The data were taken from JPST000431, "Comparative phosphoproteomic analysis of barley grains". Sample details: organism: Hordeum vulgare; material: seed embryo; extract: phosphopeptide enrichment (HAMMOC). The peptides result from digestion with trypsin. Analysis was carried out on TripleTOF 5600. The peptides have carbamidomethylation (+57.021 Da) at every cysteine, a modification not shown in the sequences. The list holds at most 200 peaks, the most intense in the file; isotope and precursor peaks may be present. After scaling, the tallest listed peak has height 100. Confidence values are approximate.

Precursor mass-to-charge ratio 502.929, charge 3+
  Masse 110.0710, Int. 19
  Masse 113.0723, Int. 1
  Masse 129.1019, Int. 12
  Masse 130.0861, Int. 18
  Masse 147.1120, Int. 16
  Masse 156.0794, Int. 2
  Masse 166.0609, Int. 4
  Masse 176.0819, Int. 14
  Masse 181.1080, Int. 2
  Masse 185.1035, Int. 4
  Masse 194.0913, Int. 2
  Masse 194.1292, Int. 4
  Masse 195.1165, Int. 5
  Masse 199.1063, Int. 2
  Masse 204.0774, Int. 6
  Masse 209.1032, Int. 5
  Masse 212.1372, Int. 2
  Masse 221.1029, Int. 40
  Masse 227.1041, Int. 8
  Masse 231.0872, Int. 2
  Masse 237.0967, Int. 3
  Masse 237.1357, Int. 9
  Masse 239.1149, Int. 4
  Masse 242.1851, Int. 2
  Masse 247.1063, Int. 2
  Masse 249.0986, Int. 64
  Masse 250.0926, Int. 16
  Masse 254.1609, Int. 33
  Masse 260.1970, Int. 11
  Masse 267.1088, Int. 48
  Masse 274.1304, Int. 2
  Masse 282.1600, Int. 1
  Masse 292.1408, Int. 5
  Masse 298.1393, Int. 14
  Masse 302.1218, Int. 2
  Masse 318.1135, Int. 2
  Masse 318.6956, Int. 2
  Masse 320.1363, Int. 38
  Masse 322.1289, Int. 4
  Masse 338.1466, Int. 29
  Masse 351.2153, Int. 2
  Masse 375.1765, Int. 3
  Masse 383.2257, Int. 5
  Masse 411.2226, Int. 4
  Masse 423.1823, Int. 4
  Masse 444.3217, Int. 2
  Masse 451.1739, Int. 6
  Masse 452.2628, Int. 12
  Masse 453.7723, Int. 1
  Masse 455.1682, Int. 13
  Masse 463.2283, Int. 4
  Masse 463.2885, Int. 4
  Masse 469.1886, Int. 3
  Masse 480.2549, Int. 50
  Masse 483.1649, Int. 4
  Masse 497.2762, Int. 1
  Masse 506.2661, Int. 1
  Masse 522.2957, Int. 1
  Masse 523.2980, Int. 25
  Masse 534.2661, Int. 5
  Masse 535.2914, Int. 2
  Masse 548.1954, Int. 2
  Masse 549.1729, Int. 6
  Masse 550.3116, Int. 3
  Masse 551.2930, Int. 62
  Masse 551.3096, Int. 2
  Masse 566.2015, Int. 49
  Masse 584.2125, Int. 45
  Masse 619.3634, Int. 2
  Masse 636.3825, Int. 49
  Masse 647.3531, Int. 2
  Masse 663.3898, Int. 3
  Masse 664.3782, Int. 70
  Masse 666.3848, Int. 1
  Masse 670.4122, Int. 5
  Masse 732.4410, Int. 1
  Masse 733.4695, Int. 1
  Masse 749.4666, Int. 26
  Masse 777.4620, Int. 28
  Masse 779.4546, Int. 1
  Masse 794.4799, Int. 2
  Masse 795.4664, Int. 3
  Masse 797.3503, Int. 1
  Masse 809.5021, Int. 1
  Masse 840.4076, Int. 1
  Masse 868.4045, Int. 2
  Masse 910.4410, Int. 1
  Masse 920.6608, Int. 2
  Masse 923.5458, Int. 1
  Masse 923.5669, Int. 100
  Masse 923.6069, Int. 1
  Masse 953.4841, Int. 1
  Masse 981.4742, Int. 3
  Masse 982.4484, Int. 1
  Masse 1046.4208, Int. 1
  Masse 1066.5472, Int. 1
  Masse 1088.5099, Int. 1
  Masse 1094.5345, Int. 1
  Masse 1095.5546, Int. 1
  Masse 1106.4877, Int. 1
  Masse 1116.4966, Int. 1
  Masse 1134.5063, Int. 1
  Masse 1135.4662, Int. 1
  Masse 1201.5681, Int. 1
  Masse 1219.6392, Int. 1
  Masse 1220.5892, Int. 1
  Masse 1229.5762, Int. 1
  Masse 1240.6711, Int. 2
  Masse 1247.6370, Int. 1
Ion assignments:
110.0710 imm H
129.1019 y1-18
130.0861 y1-17
147.1120 y1
181.1080 int HA-28
199.1063 int PE-28
209.1032 int HA
227.1041 int PE
239.1149 a2
242.1851 y2-18
249.0986 b2-18
254.1609 int PR
260.1970 y2
267.1088 b2
298.1393 int PEA
318.1135 int AMD
320.1363 b3-18
338.1466 b3
351.2153 int PRP
411.2226 int PEAI
444.3217 y4
451.1739 b4-18
453.7723 y8-17(2+)
455.1682 int HAMD
469.1886 b4
480.2549 int PRPE
551.2930 int PRPEA
566.2015 b5-18
584.2125 b5
664.3782 int PRPEAI
670.4122 y6
923.5669 y8
1116.4966 b10-18
1134.5063 b10
1229.5762 b11-18
1240.6711 y11
Putative peptide: EHAMDPRPEAIIK (confidence 0.99)
Mods: none | Calculated mass: 1505.7660 Da | Intensity explained: 68% | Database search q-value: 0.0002 | Precursor neutral mass: 1505.765 Da